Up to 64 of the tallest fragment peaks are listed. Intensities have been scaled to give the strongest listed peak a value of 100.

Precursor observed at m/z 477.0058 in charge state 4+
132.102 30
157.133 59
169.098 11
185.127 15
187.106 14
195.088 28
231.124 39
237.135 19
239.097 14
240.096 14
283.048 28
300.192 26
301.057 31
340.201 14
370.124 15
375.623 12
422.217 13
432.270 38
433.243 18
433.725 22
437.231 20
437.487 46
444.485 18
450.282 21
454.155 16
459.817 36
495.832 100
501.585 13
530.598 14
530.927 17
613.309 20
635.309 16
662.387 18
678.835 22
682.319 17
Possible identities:
- ALKHVSDDMKTHKNPAL (prob. 99%)
Bond coverage: 8 of 16 | Protein match: Adenylyl cyclase-associated protein 1 (CAP1, Q01518) | Species: Homo sapiens | Residues the ladder does not order: A1-L2, K3-H4, M9-T11, H12-N14, P15-A16
Peak identities:
mz,ion
132.102,y1+
157.133,a2+
185.127,b2+
300.192,y3+
340.201,y6++
432.270,b4-H2O+
433.725,b8++
450.282,b4+
635.309,y11++
678.835,y12++

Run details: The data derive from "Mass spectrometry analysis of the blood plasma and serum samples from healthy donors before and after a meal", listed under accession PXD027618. Species sampled: Homo sapiens. Digestion enzyme: none used. Instrument | Q Exactive HF.